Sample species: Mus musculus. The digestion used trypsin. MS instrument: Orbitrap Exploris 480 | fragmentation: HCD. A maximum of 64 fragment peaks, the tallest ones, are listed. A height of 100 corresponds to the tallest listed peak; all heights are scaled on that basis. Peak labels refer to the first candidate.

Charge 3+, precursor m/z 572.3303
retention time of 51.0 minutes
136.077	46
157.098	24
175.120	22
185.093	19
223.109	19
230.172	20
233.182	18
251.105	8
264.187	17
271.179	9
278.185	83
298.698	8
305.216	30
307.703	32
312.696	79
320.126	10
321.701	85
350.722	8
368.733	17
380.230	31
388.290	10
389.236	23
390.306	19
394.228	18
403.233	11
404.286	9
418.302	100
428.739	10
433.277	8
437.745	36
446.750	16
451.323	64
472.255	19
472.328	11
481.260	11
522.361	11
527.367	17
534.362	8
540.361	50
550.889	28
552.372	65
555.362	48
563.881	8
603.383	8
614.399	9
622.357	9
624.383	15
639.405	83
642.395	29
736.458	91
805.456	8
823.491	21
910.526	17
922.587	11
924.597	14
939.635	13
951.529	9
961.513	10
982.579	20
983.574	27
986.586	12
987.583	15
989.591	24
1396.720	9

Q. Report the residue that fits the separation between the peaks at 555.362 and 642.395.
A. A difference of 87.033 is observed; it matches serine (S), residue mass 87.032.

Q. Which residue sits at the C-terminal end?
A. Lysine (K).

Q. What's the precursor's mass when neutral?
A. The neutral mass is 1713.969 Da, from (m/z − 1.00728) × 3.

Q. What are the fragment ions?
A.
ion	m/z
imm. Y	136.077
int SP-CO	157.098
int SP	185.093
int SY-CO	223.109
int SY	251.105
b2++	278.185
whole tag	305.216
b3-H2O++	312.696
b3++	321.701
y4++	368.733
a1	390.306
b4-H2O++	394.228
b4++	403.233
b1	418.302
b5-H2O++	437.745
b5++	446.750
y1	451.323
b6-H2O++	481.260
a2	527.367
y2-H2O	534.362
y2	552.372
b2	555.362
a3	614.399
b3-H2O	624.383
y3	639.405
b3	642.395
y4	736.458
b4	805.456
y5	823.491
y6	910.526
b6-H2O	961.513

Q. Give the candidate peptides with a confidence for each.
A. [TMTpro]-LHSYSSPSTK[TMTpro] (0.99)

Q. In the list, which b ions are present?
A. b1, b2, b3, b4 and b5.

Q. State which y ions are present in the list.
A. y1, y2, y3, y4, y5 and y6.

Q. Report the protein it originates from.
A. RNA-binding protein 15 (Rbm15, Q0VBL3), residues 122 to 131.

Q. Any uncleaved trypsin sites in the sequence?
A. Zero missed sites.